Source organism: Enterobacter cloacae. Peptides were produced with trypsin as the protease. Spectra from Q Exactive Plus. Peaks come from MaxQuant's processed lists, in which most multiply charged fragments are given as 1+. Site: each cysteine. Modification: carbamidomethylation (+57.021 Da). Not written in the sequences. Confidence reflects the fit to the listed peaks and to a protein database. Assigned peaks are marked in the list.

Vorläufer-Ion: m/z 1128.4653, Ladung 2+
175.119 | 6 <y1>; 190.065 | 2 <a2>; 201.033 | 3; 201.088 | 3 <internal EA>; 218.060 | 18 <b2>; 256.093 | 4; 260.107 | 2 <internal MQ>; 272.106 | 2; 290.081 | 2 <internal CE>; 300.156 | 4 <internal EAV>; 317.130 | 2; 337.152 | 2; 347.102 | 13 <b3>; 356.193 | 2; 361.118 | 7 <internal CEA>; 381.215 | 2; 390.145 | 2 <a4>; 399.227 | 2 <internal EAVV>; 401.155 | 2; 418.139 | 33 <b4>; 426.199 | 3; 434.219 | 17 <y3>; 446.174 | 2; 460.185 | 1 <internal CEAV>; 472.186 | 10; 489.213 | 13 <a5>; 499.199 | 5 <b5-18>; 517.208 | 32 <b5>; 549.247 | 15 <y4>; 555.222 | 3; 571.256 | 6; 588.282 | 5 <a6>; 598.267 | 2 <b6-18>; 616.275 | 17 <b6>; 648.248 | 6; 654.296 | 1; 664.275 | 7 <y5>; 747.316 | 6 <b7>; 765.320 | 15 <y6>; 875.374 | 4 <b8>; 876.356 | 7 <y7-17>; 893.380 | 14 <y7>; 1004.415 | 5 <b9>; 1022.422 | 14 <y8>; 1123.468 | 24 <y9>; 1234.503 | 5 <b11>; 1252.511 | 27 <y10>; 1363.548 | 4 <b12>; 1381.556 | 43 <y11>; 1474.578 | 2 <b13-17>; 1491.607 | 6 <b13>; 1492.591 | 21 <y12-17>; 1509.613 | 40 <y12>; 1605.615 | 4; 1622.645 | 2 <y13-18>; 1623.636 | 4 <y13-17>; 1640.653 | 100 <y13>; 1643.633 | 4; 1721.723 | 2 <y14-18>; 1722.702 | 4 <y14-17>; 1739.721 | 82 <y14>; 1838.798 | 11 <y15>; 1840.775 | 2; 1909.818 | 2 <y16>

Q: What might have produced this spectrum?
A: GCEAVVMQEETEQTDDCVR, near certain